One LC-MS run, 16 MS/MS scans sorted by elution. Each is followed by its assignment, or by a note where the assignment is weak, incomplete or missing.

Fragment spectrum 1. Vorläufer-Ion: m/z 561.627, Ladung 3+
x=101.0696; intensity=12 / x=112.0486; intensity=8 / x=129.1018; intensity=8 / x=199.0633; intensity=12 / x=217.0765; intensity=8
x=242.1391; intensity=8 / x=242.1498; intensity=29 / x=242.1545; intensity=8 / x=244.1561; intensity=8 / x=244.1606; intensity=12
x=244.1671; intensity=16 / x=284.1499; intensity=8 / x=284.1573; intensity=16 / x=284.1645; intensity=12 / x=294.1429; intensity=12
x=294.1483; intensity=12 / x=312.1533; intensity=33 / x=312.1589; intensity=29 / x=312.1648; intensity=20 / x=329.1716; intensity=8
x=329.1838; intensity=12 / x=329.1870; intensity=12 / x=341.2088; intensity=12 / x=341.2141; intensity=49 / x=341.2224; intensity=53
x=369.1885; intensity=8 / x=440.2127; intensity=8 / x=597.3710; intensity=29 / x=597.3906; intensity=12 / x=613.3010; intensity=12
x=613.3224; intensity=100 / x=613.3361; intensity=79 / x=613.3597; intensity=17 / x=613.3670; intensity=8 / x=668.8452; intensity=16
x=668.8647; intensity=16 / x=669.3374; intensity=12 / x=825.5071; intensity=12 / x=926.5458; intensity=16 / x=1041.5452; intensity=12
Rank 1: ESIQPSDTDLGAKPPK
Confidence: fairly confident, 90%
Also possible: -
Calculated mass: 1681.8523 Da; Observed mass: 1681.859 Da
Peak labels:
244.17 → y2
341.22 → y3
597.37 → y6
926.55 → y9
1041.55 → y10
613.32 → y12(2+)
129.10 → y1-H2O
668.85 → y13-NH3(2+)
312.15 → b3-H2O
440.21 → b4-H2O
242.15 → LGA internal
329.18 → SIQ internal
101.07 → Q immonium

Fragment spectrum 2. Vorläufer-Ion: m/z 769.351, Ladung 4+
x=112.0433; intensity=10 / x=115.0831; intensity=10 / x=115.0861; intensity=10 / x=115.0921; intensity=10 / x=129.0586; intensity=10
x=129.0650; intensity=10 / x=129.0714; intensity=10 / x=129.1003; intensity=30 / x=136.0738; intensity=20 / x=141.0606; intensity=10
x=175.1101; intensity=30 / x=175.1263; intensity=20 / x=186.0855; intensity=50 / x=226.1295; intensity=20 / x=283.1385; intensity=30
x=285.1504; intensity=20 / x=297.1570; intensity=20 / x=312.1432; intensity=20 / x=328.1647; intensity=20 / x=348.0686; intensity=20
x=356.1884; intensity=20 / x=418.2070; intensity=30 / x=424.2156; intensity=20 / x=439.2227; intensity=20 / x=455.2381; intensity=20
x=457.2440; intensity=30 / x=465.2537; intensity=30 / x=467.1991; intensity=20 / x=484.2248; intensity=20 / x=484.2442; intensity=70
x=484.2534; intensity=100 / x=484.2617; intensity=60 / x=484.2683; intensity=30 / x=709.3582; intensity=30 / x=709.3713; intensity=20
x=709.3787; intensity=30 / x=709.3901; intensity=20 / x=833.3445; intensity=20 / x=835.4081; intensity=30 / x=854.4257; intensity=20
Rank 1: GQVATPAAGTPAVGGT[+79.9663]PQPGSEEGS[+79.9663]PQPPDR with an M+1 precursor
Confidence: tentative, 50%
Also possible: GQVATPAAGTPAVGGTPQPGS[+79.9663]EEGS[+79.9663]PQPPDR with an M+1 precursor - doubtful, 25%; GQVATPAAGT[+79.9663]PAVGGTPQPGSEEGS[+79.9663]PQPPDR with an M+1 precursor - doubtful, 10%
Observed mass: 3073.375 Da (M+1 peak)
Peak labels, taking the likeliest candidate:
484.25 → y4
709.36 → y6
467.20 → y8(2+)
186.09 → b2
285.15 → b3
356.19 → b4
457.24 → b5
854.43 → b10
835.41 → y8-H3PO4
418.21 → y8-H3PO4(2+)
439.22 → b5-H2O
283.14 → QPG internal

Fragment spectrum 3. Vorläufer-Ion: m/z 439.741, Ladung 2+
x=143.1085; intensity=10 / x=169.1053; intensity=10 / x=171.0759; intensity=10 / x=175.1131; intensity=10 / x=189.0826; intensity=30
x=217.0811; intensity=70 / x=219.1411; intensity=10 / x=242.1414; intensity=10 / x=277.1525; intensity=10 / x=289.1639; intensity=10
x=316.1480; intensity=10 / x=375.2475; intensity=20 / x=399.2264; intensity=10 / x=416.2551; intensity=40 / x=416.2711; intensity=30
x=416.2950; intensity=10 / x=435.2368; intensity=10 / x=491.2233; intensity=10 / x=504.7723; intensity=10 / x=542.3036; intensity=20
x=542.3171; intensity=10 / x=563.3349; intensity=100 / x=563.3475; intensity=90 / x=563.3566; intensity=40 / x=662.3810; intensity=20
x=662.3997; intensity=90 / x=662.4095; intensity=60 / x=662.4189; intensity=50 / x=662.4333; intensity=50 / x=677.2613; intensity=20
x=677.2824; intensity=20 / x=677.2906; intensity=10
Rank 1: SEVFGLAR
Confidence: tentative, 50%
Also possible: -
Observed mass: 877.467 Da
Peak labels:
416.26 → y4
563.33 → y5
662.40 → y6
217.08 → b2
316.15 → b3

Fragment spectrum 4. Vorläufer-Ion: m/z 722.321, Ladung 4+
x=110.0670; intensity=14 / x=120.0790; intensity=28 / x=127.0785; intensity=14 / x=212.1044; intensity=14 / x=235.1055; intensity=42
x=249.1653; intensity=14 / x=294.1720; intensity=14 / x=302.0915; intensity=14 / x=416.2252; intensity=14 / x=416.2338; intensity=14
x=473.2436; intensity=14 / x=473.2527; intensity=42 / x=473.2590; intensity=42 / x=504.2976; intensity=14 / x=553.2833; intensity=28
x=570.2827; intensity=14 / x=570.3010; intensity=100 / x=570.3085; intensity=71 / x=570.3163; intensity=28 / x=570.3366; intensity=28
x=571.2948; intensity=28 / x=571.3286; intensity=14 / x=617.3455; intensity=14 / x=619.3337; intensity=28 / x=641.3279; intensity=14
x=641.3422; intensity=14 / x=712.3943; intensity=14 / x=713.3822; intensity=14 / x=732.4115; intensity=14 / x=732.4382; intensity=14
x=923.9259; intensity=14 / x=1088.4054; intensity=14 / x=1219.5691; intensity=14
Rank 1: RHPLDLWADDEGADDS[+79.9663]DGGAAAPGPGSR with an M+1 precursor
Confidence: fairly confident, 90%
Also possible: -
Calculated mass: 2884.2050 Da; Observed mass: 2885.255 Da (M+1 peak)
Peak labels:
416.23 → y4
473.24 → y5
570.30 → y6
641.34 → y7
294.17 → b2
504.30 → b4
619.33 → b5
732.41 → b6
1219.57 → b10
553.28 → y6-NH3
212.10 → GPG internal

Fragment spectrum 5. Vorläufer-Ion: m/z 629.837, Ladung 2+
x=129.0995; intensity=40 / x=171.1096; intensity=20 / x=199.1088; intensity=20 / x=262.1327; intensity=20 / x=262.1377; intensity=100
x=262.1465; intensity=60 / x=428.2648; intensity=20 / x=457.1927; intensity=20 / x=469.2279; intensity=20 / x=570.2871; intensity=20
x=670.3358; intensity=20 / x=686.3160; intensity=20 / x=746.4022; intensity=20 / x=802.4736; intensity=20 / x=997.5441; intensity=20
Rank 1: TPEELSNLIKD
Confidence: leaning, 75%
Also possible: -
Observed mass: 1257.659 Da
Peak labels:
262.14 → y2
802.47 → y7
199.11 → b2
457.19 → b4
570.29 → b5
997.54 → b9
171.11 → a2

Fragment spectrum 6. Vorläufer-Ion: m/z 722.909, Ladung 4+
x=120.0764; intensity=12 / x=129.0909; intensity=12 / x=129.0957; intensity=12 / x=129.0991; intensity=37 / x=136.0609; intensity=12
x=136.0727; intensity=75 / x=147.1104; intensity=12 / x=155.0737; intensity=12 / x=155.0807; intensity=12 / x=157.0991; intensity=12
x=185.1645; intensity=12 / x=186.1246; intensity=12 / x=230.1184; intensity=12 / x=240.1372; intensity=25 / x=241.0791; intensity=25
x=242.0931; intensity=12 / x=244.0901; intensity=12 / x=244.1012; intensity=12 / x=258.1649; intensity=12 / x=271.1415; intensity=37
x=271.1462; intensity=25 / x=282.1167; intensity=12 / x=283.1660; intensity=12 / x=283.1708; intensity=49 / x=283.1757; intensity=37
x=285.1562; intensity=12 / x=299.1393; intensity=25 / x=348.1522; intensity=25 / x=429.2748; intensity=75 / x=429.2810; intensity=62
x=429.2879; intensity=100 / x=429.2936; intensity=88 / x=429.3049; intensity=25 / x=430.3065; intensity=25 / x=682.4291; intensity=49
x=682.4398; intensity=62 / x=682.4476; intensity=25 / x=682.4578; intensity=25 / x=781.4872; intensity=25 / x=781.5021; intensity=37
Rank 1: VGNLYYQPYSPEQKNILVVGPVPGKK with an M+1 precursor
Confidence: tentative, 50%
Also possible: VGNLYYQPYSPEQKN[+0.9840]ILVVGPVPGKK - doubtful, 5%
Observed mass: 2887.607 Da (M+1 peak)
Peak labels, taking the likeliest candidate:
147.11 → y1
429.28 → y4
682.43 → y7
781.49 → y8
157.10 → b2
271.14 → b3
283.18 → PGK internal
285.16 → GNL internal
136.07 → Y immonium

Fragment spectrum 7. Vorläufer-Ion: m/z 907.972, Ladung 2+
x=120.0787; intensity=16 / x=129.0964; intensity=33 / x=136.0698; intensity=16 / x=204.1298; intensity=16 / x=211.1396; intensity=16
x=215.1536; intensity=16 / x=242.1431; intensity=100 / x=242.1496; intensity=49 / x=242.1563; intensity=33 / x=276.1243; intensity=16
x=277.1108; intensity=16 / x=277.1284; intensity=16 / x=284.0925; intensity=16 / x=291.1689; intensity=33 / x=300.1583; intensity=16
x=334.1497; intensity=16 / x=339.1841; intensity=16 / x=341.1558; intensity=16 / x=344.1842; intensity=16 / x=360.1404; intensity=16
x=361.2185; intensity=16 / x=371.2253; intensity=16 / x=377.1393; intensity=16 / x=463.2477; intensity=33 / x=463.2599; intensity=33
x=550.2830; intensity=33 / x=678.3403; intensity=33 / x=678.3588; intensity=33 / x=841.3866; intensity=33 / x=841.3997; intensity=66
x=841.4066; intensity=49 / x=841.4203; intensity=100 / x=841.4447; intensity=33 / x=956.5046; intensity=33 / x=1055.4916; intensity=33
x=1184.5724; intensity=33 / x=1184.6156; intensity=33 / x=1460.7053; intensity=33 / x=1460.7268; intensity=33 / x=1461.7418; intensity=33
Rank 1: GAILFEETLYQSTASGK
Confidence: confident, 99%
Also possible: -
Calculated mass: 1813.9098 Da; Observed mass: 1813.929 Da
Peak labels:
291.17 → y3
463.25 → y5
550.28 → y6
678.34 → y7
841.41 → y8
1184.57 → y11
1460.71 → y13
242.15 → b3
956.50 → b9-H2O
344.18 → ETL internal
360.14 → EET internal
120.08 → F immonium

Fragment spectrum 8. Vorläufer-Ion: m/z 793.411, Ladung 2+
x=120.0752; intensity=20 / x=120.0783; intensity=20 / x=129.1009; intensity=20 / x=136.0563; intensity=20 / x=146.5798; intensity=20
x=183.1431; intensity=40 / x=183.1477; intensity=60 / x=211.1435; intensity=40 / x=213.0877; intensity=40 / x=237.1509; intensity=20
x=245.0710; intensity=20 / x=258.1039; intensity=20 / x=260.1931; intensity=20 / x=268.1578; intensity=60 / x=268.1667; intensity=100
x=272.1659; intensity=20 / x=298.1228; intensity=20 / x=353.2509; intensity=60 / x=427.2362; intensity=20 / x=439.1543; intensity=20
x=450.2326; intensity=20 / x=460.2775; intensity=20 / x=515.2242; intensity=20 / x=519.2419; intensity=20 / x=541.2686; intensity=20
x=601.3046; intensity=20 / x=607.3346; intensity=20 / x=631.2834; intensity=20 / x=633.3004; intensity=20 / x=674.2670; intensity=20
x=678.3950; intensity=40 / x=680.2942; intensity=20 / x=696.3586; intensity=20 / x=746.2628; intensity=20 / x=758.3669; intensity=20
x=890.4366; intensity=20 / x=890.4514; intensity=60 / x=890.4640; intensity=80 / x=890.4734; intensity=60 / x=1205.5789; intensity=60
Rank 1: PLGLAEDPDAFAELK
Confidence: confident, 99%
Also possible: -
Calculated mass: 1584.8035 Da; Observed mass: 1584.807 Da
Peak labels:
260.19 → y2
460.28 → y4
607.33 → y5
678.40 → y6
890.46 → y8
1205.58 → y11
211.14 → b2
268.17 → b3
696.36 → b7
129.10 → y1-H2O
890.44 → b9-H2O
183.15 → a2
120.08 → F immonium

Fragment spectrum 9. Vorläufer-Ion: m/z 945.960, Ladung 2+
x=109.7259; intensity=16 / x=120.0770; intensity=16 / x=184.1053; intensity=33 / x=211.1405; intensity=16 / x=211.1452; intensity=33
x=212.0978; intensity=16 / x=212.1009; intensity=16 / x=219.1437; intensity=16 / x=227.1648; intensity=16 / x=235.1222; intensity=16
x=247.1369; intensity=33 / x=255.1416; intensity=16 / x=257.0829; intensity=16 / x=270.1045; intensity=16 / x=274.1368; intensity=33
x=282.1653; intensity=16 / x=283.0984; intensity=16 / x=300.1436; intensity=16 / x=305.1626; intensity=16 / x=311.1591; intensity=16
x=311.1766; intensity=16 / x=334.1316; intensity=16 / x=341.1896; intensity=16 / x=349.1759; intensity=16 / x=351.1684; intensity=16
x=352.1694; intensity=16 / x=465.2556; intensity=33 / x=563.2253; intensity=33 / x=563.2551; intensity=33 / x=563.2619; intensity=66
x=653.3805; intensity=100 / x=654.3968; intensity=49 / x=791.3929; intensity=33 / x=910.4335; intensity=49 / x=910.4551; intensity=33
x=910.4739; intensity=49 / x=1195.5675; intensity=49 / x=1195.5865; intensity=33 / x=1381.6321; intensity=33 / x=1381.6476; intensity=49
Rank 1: ANGGPLGEGLDPLHPGGAFD
Confidence: tentative, 60%
Also possible: -
Observed mass: 1889.905 Da
Peak labels:
563.26 → y6
910.43 → y9
1195.57 → y12
1381.63 → y14
283.10 → b4-NH3

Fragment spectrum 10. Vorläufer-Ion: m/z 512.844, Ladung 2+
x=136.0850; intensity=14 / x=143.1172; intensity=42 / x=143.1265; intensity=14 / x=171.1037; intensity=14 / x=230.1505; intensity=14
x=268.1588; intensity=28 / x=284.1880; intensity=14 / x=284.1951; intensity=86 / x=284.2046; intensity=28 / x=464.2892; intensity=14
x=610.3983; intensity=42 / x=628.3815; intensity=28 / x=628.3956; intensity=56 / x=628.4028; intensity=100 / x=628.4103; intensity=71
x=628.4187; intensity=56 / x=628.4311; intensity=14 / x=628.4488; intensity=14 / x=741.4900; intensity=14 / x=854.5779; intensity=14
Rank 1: GILIPGLLTK
Confidence: leaning, 75%
Also possible: -
Observed mass: 1023.673 Da
Peak labels:
628.40 → y6
741.49 → y7
854.58 → y8
284.20 → b3
230.15 → y2-H2O
610.40 → y6-H2O
143.12 → a2

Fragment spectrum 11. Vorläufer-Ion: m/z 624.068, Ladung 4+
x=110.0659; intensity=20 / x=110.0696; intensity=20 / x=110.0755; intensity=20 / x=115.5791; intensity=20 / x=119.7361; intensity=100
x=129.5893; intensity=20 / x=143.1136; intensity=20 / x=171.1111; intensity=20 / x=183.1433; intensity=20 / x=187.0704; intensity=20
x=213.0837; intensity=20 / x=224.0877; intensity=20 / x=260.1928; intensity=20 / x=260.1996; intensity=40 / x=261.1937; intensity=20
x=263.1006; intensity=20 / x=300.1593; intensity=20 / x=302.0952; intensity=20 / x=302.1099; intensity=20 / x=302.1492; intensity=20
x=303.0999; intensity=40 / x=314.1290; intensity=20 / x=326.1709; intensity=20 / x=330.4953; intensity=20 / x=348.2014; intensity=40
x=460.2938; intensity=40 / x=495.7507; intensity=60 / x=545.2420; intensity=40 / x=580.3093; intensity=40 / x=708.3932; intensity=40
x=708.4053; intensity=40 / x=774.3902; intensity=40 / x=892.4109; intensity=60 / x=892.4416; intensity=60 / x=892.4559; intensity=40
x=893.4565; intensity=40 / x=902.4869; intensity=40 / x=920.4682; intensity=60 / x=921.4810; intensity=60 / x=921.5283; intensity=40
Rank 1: PLHPGGAFDPLGLADDPDTFAELK
Confidence: fairly confident, 90%
Also possible: -
Calculated mass: 2492.2224 Da; Observed mass: 2492.243 Da
Peak labels:
260.20 → y2
708.39 → y6
920.47 → y8
348.20 → b3
892.44 → b9
580.31 → b12(2+)
300.16 → LAD internal
326.17 → DPL internal
545.24 → PGGAFD internal
110.07 → H immonium

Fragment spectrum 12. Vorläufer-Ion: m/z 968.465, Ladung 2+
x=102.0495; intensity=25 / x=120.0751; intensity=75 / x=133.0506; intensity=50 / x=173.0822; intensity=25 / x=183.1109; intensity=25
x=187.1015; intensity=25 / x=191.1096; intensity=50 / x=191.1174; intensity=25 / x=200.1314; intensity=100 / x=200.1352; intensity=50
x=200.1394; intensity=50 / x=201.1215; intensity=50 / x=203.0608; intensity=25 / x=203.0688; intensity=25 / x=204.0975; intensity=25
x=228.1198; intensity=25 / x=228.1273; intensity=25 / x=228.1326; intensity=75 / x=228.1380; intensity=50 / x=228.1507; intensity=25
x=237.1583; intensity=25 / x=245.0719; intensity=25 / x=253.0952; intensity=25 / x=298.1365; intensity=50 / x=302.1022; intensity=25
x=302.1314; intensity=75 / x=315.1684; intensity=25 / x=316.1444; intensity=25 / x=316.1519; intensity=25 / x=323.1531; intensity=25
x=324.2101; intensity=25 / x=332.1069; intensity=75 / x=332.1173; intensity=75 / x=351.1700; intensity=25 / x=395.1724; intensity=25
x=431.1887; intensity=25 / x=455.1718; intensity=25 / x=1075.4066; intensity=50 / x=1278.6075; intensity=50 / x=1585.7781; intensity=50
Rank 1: NLSDEVDDDALRELFAN
Confidence: tentative, 60%
Also possible: -
Observed mass: 1934.915 Da
Peak labels:
204.10 → y2
351.17 → y3
1278.61 → y11
228.13 → b2
315.17 → b3
298.14 → b3-NH3
200.14 → a2

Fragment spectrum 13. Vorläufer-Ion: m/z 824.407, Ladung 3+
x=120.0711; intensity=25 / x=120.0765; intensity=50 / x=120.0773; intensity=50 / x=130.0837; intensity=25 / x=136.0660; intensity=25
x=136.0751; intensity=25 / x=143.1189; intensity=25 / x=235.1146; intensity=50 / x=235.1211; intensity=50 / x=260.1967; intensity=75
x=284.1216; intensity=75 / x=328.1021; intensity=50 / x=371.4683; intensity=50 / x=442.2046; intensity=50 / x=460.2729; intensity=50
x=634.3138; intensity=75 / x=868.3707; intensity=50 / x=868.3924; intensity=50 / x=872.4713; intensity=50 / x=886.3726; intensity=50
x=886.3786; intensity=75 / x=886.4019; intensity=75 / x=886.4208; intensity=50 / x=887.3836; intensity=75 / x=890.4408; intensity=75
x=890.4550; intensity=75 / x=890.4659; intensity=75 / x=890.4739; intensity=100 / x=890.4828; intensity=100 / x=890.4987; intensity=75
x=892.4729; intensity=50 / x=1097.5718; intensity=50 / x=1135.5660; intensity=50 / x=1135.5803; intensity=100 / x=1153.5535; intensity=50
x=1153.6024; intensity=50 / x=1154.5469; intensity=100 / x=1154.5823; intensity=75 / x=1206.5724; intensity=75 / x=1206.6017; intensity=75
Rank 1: HPGGQFFDPLGLAEDPDAFAELK
Confidence: fairly confident, 90%
Also possible: -
Calculated mass: 2470.1805 Da; Observed mass: 2470.199 Da
Peak labels:
260.20 → y2
460.27 → y4
890.47 → y8
235.12 → b2
886.38 → b8
1153.55 → b11
130.08 → y1-NH3
868.37 → b8-H2O
1154.55 → b22-NH3(2+)
887.38 → b8 M+1

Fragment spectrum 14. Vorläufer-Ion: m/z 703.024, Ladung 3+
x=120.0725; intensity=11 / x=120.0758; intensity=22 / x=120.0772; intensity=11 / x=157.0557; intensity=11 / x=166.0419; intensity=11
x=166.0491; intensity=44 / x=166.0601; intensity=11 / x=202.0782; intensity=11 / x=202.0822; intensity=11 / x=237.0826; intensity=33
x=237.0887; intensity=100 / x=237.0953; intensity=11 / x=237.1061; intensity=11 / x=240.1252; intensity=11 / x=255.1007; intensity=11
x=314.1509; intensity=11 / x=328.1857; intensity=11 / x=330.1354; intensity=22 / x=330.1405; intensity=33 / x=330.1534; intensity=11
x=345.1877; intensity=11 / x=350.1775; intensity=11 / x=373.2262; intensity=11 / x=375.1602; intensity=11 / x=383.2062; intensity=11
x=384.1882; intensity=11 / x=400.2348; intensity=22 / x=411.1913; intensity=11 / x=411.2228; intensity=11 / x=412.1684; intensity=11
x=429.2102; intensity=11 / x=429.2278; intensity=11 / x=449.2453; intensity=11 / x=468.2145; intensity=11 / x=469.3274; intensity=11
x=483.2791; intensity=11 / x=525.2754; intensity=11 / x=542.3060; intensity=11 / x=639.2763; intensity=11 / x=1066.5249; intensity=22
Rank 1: NSAGVISNDPAGFTIVDVLAM[+15.9949]
Confidence: fairly confident, 90%
Also possible: -
Calculated mass: 2106.0303 Da; Observed mass: 2106.050 Da
Peak labels:
237.09 → y2
350.18 → y3
449.25 → y4
202.08 → b2
330.14 → b4
429.21 → b5
411.19 → b5-H2O
525.28 → b6-NH3
328.19 → IVD internal

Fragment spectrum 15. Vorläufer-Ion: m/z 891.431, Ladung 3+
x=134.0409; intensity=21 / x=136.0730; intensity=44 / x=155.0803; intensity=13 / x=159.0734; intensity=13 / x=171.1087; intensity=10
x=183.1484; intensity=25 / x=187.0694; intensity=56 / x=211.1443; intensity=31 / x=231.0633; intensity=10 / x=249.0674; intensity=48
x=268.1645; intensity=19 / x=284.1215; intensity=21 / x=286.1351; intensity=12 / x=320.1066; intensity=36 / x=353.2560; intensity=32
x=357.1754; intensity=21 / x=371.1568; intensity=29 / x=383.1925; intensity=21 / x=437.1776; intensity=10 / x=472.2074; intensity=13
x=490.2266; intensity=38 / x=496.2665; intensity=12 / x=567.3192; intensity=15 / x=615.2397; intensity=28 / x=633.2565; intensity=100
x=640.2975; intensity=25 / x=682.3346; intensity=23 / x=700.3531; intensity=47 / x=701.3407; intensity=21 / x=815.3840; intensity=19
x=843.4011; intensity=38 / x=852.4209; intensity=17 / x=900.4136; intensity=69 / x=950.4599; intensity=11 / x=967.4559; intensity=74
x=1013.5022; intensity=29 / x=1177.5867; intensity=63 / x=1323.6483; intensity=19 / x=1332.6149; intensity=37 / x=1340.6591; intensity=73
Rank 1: VNGGPAGEGLDPLYPGESFDPLGLADD
Confidence: fairly confident, 90%
Also possible: -
Calculated mass: 2671.2290 Da; Observed mass: 2671.271 Da
Peak labels:
249.07 → y2
320.11 → y3
700.35 → y7
815.38 → y8
1332.61 → y13
852.42 → b10
967.46 → b11
1177.59 → b13
1340.66 → b14
231.06 → y2-H2O
472.21 → y5-H2O
682.33 → y7-H2O
155.08 → GP internal
183.15 → PL-CO internal
211.14 → PL internal
268.16 → PLG internal
357.18 → GEGL internal
371.16 → PGES internal
383.19 → GLDP internal
567.32 → PLGLAD internal
633.26 → PGESFD internal
136.07 → Y immonium

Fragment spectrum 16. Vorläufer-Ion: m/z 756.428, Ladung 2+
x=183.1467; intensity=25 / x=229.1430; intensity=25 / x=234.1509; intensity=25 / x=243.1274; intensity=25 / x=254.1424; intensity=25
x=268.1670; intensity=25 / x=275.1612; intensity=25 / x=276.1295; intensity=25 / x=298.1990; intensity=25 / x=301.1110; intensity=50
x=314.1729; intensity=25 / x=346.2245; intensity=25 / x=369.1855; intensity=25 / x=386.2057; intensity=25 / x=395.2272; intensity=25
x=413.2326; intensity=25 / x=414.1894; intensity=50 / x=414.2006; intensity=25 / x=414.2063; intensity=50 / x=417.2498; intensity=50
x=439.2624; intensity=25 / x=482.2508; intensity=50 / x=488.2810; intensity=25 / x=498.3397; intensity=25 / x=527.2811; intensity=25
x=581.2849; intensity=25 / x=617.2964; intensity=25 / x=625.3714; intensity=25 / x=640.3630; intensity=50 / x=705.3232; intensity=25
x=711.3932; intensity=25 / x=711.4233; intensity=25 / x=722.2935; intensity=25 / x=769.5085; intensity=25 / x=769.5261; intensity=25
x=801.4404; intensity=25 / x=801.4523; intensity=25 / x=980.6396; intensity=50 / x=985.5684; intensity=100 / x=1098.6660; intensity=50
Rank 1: DANLIALLEAAAAAGK
Confidence: leaning, 75%
Also possible: -
Observed mass: 1510.841 Da
Peak labels:
417.25 → y5
488.28 → y6
801.45 → y9
985.57 → y11
1098.67 → y12
301.11 → b3
414.20 → b4
527.28 → b5
711.39 → b7
581.28 → b6-NH3
386.21 → a4
314.17 → LEA internal

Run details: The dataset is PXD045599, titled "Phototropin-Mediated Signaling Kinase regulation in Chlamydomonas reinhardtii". The sample was taken from Chlamydomonas reinhardtii. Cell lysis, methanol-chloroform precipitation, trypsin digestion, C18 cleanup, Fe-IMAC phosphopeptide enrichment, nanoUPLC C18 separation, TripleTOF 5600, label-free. Protein digestion was performed with trypsin. The instrument in this experiment was TripleTOF 5600.